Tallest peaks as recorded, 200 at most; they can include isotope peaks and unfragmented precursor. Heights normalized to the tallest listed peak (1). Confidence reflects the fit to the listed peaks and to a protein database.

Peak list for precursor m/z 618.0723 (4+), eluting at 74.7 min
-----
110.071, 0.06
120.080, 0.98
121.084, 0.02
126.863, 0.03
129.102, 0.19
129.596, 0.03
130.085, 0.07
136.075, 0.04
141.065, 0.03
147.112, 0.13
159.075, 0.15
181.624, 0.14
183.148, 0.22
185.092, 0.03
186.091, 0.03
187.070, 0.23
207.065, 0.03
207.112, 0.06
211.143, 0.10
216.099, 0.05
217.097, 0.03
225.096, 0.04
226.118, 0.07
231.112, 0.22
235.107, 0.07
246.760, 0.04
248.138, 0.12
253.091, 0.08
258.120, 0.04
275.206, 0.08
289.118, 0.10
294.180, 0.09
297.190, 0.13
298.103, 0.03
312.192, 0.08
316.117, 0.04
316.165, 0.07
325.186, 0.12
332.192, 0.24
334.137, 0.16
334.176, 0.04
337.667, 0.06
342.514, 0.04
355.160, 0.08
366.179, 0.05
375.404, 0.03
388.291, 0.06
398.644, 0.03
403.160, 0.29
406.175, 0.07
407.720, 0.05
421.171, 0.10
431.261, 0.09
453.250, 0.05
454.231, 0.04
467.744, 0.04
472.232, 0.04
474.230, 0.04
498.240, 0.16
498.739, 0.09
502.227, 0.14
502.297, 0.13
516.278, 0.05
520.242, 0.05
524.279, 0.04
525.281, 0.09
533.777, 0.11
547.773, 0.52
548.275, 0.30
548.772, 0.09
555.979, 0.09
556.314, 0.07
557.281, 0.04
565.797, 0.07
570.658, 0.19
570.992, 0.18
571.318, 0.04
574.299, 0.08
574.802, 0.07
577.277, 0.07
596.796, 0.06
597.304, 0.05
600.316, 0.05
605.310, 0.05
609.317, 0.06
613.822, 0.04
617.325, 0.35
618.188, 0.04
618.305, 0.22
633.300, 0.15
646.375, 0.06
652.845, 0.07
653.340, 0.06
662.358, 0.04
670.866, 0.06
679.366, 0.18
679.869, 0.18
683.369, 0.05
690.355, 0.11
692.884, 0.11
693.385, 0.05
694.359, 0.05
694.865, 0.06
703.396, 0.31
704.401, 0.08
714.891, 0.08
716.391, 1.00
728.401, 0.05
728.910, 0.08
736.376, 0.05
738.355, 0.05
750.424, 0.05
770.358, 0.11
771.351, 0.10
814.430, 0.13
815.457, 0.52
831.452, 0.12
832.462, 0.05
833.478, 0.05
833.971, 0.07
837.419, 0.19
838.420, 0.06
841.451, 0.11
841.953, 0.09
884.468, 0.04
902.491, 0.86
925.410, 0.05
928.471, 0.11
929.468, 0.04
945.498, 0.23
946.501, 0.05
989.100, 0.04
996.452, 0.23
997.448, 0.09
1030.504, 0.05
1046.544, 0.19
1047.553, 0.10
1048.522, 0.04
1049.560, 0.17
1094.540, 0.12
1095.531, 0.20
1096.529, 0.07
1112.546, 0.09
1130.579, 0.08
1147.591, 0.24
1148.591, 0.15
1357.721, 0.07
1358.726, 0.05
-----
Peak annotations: y1 +K at 147.112 | y2 +K at 275.206 | y3 +L at 388.291 | y5 +EE at 646.375 | y6 +G at 703.396 | y7 +Q at 831.452 | y8 +N at 945.498 | y9 +T at 1046.544 | y10 +T at 1147.591 | y10++ at 574.299 | y12 +PI at 1357.721 | y12++ at 679.366 | y12+++ at 453.250 | y13++ +V at 728.910 | y16++ +PGA at 841.451 | b10 at 1112.546 | b11++ +P at 605.310 | y1-H2O at 129.102 | y1-NH3 at 130.085 | y2-NH3++ at 129.596 | y7-NH3 at 814.430 | y7-NH3++ at 407.720 | y8-NH3 at 928.471 | y10-NH3 at 1130.579 | b2-H2O at 258.120 | b3-NH3 at 406.175 | b5-H2O at 633.300 | b6-H2O at 770.358 | b6-NH3 at 771.351 | b8-NH3 at 925.410 | b9-NH3 at 996.452 | b9-H2O++ at 498.240 | b10-H2O at 1094.540 | b10-NH3 at 1095.531 | b10-H2O++ at 547.773 | b11-NH3++ at 596.796 | b12-H2O++ at 652.845 | a2 at 248.138 | prec-NH3++++ at 613.822 | PI-CO internal at 183.148 | PI internal at 211.143 | TN internal at 216.099 | DH-CO internal at 225.096 | PGA internal at 226.118 | DH internal at 253.091 | PIT-H2O internal at 294.180 | PIT internal at 312.192 | PGAV internal at 325.186 | IDH internal at 366.179 | imm. H at 110.071 | imm. F at 120.080 | imm. F M+1 at 121.084 | b9-H2O++ M+1 at 498.739 | b10-H2O++ M+1 at 548.275 | b10-H2O++ M+2 at 548.772 | y10++ M+1 at 574.802 | y12++ M+1 at 679.869 | y6 M+1 at 704.401 | y7 M+1 at 832.462 | y16++ M+1 at 841.953 | y8-NH3 M+1 at 929.468 | y8 M+1 at 946.501 | b9-NH3 M+1 at 997.448 | y9 M+1 at 1047.553 | b10-NH3 M+1 at 1096.529 | y10 M+1 at 1148.591 | y12 M+1 at 1358.726
Peptide: QFFIDHPGAVPITTNQGEELKK, 0.99
Molecular formula: C112H173N29O34
Calculated monoisotopic mass: 2468.2700 Da
Precursor mass error: -4.0 ppm
Share of listed intensity explained: 48%
Measured neutral mass: 2468.260 Da
Order not fixed by the main ion series: Q1-H6, P7-A9
Likely interfering peptide: DAFSVVDAVGQK (2+), giving b2 at 187.070 | y3 at 332.192 | b3 at 334.137 | b4 at 421.171 | y4 at 431.261 | y5 at 502.297 | b5 at 520.242 | y6 at 617.325 | y7 at 716.391 | y8 at 815.457 | y9 at 902.491 | y10 at 1049.560

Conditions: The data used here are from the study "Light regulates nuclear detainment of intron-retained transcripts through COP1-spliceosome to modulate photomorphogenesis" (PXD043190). Sample from Arabidopsis thaliana. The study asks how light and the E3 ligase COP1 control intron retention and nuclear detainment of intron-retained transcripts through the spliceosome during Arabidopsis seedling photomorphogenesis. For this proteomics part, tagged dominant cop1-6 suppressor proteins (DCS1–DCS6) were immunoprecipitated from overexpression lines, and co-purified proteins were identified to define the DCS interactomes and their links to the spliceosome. Recorded for this sample: genotype: DCS2 overexpression (YFP tag); treatment: immunoprecipitation bait DCS2 (YFP tag). The digesting enzyme was trypsin. Instrument = Orbitrap Fusion; fragmentation = HCD.